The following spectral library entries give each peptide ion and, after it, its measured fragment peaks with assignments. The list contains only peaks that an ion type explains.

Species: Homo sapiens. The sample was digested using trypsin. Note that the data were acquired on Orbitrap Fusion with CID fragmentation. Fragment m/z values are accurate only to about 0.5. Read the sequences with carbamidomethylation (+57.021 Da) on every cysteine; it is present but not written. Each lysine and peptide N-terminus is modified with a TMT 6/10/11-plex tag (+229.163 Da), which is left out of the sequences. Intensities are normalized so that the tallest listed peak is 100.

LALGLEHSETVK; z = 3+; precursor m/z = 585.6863
376.24 (Intensität 22) <y1>
377.23 (Intensität 3) <y1 M+1>
414.31 (Intensität 3) <b2>
456.48 (Intensität 12) <y6-H2O++>
465.45 (Intensität 20) <y6++>
475.26 (Intensität 18) <y2>
476.30 (Intensität 2) <y2 M+1>
482.47 (Intensität 51) <b7++>
516.95 (Intensität 14) <b8-H2O++>
525.98 (Intensität 37) <b8++>
527.37 (Intensität 6) <b3>
579.81 (Intensität 100) <precursor-H2O+++>
632.00 (Intensität 27) <b10-H2O++>
641.00 (Intensität 13) <b10++>
681.57 (Intensität 11) <b11-H2O++>
687.42 (Intensität 3) <y4-H2O>
690.45 (Intensität 3) <b11++>
697.54 (Intensität 10) <b5>
698.43 (Intensität 3) <b5 M+1>
705.39 (Intensität 22) <y4>
706.40 (Intensität 2) <y4 M+1>
707.02 (Intensität 3) <y11++>
774.41 (Intensität 3) <y5-H2O>
826.49 (Intensität 37) <b6>
827.57 (Intensität 11) <b6 M+1>
Probability correct: 0.99